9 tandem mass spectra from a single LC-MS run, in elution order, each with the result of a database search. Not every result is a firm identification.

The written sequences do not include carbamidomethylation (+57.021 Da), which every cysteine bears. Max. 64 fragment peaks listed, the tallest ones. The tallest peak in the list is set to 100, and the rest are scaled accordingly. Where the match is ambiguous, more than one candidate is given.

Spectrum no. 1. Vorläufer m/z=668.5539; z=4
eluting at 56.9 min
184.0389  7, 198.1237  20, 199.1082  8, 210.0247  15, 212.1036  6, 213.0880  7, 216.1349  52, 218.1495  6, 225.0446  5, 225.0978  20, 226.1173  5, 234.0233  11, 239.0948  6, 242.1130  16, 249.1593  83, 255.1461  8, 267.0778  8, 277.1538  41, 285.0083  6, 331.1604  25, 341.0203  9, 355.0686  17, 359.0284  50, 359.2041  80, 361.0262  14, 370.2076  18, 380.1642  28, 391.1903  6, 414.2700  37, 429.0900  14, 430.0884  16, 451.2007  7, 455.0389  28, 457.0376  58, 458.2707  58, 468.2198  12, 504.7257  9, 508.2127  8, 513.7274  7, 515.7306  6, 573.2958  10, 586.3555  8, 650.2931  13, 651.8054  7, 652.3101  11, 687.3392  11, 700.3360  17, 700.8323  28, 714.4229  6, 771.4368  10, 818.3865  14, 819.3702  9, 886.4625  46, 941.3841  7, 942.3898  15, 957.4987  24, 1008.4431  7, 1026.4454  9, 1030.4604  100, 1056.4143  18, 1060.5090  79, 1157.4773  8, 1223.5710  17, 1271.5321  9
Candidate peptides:
1. SKDPSHADTSMNPGSKPDMNDVPSR with an M+1 precursor - 99%
Fragment ions: 1030.46 y9+; 359.20 y3+; 458.27 y4+; 216.13 b2+; 700.83 y13++ isotope; 331.16 b3+; 198.12 b2-H2O+; 370.21 PGSK internal; 700.34 y13++; 242.11 PGS internal; 818.39 y7+; 687.34 y6+; 652.31 b6+; 573.30 y5+; 504.73 b10-H2O++; 1271.53 b12+; 1026.45 b10+; 199.11 b2-NH3+; 508.21 PSHAD internal; 1157.48 b11+; 651.81 y12++; 513.73 b10++; 1008.44 b10-H2O+; 515.73 y9++

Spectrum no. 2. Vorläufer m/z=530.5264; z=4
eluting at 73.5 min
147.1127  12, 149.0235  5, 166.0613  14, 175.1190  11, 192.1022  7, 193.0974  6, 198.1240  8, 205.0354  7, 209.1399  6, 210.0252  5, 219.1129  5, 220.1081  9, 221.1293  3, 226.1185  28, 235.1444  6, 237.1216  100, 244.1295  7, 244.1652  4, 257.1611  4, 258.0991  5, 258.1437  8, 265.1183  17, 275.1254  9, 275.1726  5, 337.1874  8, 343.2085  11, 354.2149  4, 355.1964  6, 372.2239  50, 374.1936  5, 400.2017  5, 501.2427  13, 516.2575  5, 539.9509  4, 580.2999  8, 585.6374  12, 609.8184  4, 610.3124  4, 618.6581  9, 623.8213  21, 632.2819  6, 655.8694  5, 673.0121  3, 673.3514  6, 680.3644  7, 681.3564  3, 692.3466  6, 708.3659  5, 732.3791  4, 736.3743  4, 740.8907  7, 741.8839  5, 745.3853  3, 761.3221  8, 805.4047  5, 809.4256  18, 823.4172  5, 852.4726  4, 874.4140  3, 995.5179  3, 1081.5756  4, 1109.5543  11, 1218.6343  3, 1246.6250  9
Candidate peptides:
1. TYVHHNATWRPVFHPQK with an M+1 precursor - 99%
Fragment ions: 237.12 a2+; 372.22 y3+; 226.12 PQ internal; 809.43 y13++; 265.12 b2+; 501.24 b4+; 585.64 y14+++; 147.11 y1+; 618.66 y15+++; 275.13 HH internal; 198.12 PQ-CO internal; 258.14 y2-NH3+; 740.89 y12++; 673.35 y16+++ isotope; 355.20 y3-NH3+; 374.19 VHH internal; 275.17 y2+; 805.40 b13++; 852.47 y7+; 257.16 y2-H2O+; 539.95 y13+++; 732.38 y12-NH3++; 354.21 y3-H2O+; 673.01 y16+++

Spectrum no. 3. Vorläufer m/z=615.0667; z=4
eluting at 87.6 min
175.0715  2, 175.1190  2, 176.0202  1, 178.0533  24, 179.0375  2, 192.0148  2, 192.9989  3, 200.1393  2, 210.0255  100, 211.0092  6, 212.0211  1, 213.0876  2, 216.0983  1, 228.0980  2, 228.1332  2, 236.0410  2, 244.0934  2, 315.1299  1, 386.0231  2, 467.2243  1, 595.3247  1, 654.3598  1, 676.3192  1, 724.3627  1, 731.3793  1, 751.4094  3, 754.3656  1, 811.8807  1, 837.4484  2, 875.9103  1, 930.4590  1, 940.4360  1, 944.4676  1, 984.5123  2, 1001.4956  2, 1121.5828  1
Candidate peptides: no reliable match

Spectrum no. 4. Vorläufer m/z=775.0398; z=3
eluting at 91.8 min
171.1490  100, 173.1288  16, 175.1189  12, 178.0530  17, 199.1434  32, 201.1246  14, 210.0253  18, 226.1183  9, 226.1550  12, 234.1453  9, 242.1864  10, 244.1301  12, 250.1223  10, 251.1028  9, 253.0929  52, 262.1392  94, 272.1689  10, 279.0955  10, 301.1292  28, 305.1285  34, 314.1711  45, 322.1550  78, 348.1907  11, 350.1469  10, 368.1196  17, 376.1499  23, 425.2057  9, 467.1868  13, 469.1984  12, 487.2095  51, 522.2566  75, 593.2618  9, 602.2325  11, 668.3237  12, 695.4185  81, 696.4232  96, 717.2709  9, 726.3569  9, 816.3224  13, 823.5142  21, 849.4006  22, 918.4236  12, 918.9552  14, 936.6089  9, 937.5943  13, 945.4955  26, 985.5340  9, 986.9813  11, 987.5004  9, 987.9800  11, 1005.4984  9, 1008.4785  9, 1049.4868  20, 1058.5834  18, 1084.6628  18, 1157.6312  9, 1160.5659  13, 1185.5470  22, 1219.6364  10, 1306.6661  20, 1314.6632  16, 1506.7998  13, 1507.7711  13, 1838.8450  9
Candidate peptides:
1. WYHDDVTVSTIRPTEPYDK with an M+1 precursor - 99%
Fragment ions: 262.14 y2+; 322.16 a2+; 522.26 y4+; 487.21 b3+; 376.15 PYD internal; 849.40 y7+; 1306.67 y11+; 368.12 HDD internal; 816.32 b6+; 1506.80 y13+; 467.19 HDDV internal; 469.20 b3-H2O+; 244.13 y2-H2O+; 602.23 b4+; 986.98 y17++; 1219.64 y10+; 350.15 b2+; 717.27 b5+; 1005.50 y8+; 425.21 y3+; 987.50 y8-H2O+

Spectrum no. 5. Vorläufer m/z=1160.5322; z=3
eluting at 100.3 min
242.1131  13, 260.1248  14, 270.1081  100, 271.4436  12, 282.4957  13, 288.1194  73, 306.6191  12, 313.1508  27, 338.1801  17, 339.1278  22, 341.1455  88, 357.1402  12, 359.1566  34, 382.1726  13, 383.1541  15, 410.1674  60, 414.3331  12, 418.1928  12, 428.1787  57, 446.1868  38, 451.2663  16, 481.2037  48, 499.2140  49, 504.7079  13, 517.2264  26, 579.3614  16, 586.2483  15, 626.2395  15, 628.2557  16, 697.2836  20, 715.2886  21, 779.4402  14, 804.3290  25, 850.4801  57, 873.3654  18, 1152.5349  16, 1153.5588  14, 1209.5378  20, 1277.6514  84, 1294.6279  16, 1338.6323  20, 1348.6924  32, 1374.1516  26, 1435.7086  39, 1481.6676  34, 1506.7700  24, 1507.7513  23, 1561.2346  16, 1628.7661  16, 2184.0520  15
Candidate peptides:
1. DATASASEASGLDGTGGGSGWHASAPNTDAAEKLYR with an M+1 precursor - 90%
Fragment ions: 270.11 b3-H2O+; 341.15 b4-H2O+; 1277.65 y11+; 288.12 b3+; 428.18 b5-H2O+; 850.48 y7+; 499.21 b6-H2O+; 1435.71 y13+; 446.19 b5+; 1481.67 y30++; 359.16 b4+; 1348.69 y12+; 313.15 PNT internal; 517.23 b6+; 804.33 b9+; 1506.77 y14+; 715.29 b8-H2O+; 1209.54 y24++; 873.37 b10-H2O+; 338.18 y2+; 579.36 y4+; 451.27 y3+; 1294.63 y26++; 586.25 b7-H2O+; 779.44 y6+; 260.12 a3+; 418.19 a5+

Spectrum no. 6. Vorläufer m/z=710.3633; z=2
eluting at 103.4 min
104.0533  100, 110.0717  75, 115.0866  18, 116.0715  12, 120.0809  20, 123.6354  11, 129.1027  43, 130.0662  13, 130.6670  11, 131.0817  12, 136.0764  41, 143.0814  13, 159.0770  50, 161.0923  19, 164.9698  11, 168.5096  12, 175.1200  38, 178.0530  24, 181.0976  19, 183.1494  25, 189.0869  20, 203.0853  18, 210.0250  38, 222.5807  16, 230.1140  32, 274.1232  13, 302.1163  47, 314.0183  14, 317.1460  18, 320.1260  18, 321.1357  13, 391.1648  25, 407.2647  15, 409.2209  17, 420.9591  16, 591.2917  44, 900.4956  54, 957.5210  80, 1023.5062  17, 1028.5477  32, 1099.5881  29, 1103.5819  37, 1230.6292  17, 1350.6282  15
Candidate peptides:
1. STMAAGPLVGEMVR with an M+1 precursor - 99%
Fragment ions: 104.05 immonium M; 957.52 y9+; 900.50 y8+; 302.12 b3-H2O+; 591.29 y5+; 175.12 y1+; 1028.55 y10+; 1099.59 y11+; 391.16 b4+; 189.09 b2+; 161.09 a2+; 203.09 MA internal; 320.13 b3+; 115.09 AA-CO internal; 1230.63 y12+; 143.08 AA internal; 274.12 MAA internal

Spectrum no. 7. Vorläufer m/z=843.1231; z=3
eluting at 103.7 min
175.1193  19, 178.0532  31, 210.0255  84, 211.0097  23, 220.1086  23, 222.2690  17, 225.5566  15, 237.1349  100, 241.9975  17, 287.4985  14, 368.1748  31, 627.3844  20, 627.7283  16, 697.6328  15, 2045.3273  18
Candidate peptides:
1. VHMAQYEALKAKELESAPLIER with an M+1 precursor - 60%
Fragment ions: 237.13 b2+; 368.17 b3+; 220.11 b4++; 627.38 y5+; 175.12 y1+

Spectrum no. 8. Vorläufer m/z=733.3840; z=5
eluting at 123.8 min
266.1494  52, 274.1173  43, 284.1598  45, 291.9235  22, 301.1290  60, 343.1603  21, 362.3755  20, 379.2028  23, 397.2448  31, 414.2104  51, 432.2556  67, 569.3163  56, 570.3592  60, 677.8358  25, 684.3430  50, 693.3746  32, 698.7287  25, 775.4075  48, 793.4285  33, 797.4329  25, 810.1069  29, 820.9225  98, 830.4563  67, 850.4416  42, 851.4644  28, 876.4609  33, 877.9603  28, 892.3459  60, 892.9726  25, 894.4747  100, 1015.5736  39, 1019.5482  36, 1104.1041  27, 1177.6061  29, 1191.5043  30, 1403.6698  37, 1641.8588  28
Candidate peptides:
1. DAEDRSSMPTTVLYHGDQLGPRPLIILDHSVAR with an M+3 precursor - 90%
Fragment ions: 432.26 y4+; 892.35 b8+; 569.32 y5+; 684.34 y6+; 1403.67 b13+; 1191.50 b11+; 698.73 y19+++; 797.43 y7+

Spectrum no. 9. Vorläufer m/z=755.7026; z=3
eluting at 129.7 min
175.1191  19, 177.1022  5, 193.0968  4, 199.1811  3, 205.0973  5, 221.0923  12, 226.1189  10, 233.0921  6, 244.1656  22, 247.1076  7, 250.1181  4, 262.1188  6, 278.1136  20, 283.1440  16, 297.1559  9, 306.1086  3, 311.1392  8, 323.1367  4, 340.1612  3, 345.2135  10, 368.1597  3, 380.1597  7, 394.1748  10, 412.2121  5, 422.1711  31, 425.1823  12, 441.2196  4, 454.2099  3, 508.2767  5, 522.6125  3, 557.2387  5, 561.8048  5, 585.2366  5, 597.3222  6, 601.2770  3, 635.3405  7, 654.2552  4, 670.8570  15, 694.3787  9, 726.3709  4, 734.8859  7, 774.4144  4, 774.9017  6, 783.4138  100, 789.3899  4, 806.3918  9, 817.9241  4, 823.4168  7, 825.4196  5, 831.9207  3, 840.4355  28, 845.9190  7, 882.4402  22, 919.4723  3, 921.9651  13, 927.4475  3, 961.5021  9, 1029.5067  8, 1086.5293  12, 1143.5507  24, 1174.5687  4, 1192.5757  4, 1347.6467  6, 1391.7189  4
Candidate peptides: unassigned

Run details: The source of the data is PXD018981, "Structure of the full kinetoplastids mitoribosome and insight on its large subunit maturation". The study covers Leishmania tarentolae and Trypanosoma cruzi cruzi. Protein digestion was performed with trypsin. Fragmentation: HCD; instrument: Q Exactive.